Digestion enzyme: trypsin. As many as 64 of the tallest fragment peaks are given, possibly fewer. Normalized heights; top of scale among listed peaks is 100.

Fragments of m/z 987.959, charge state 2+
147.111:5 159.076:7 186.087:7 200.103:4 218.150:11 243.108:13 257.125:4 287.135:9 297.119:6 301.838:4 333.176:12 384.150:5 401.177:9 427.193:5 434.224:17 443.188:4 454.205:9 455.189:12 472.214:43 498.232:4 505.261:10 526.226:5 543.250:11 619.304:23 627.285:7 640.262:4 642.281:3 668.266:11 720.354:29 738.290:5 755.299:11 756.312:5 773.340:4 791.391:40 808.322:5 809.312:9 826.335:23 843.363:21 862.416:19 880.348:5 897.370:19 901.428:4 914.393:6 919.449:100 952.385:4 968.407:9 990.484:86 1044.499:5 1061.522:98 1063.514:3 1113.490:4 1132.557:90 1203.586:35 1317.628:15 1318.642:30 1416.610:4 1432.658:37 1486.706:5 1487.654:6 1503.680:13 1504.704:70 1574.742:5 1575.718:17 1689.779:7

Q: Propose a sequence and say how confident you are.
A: SAQNAADNAAAAGAATNATDAK, 99%

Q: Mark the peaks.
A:
147.11 → y(1)
218.15 → y(2)
333.18 → y(3)
434.22 → y(4)
505.26 → y(5)
619.30 → y(6)
720.35 → y(7)
791.39 → y(8)
862.42 → y(9)
919.45 → y(10)
990.48 → y(11)
1061.52 → y(12)
1132.56 → y(13)
1203.59 → y(14)
1317.63 → y(15)
1432.66 → y(16)
1503.68 → y(17)
1574.74 → y(18)
159.08 → b(2)
287.14 → b(3)
401.18 → b(4)
472.21 → b(5)
543.25 → b(6)
843.36 → b(9)
914.39 → b(10)
1113.49 → b(13)
901.43 → y(10)-H2O
1044.50 → y(12)-NH3
384.15 → b(4)-NH3
454.21 → b(5)-H2O
455.19 → b(5)-NH3
526.23 → b(6)-NH3
640.26 → b(7)-H2O
755.30 → b(8)-NH3
826.34 → b(9)-NH3
897.37 → b(10)-NH3
968.41 → b(11)-NH3
186.09 → internal-NA
200.10 → internal-AQ
243.11 → internal-QN
257.13 → internal-NAA

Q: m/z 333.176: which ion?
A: m/z 333.176 is y(3): the last 3 residues (DAK), charge 1+.